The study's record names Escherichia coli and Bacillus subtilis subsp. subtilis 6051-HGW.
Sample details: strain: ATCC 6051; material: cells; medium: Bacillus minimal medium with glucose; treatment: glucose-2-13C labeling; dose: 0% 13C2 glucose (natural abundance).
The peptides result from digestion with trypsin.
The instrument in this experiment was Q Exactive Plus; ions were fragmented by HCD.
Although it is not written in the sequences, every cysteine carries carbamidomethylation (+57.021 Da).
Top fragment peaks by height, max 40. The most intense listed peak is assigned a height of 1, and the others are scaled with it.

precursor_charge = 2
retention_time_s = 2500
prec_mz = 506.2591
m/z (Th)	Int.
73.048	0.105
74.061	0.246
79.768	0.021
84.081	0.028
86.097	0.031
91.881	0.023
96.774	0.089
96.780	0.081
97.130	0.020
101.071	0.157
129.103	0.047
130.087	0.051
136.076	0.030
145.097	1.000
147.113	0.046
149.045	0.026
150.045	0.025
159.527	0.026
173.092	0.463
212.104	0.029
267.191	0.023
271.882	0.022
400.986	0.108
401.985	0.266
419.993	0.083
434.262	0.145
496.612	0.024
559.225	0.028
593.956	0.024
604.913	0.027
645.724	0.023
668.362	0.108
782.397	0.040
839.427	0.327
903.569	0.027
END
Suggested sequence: TAGNYASSLK (confident, 99%)
Modifications: none
Molecular formula: C43H70N12O16
Theoretical neutral mass: 1010.5033 Da
Explained intensity: 68%
Protein: Branched-chain-amino-acid aminotransferase 2 (ilvK, P39576)
Protein's organism: Bacillus subtilis
Order not shown by the fragments: T1-A2, Y5-A6, S7-L9
Matched peaks:
a2+: 145.097
b2+: 173.092
y8+: 839.427
a1+: 74.061
y4+: 434.262
y6+: 668.362
y1-NH3+: 130.087
y1-H2O+: 129.103
y1+: 147.113
y7+: 782.397
imm. L/I: 86.097
imm. Y: 136.076
b3-H2O+: 212.104
imm. K-NH3: 84.081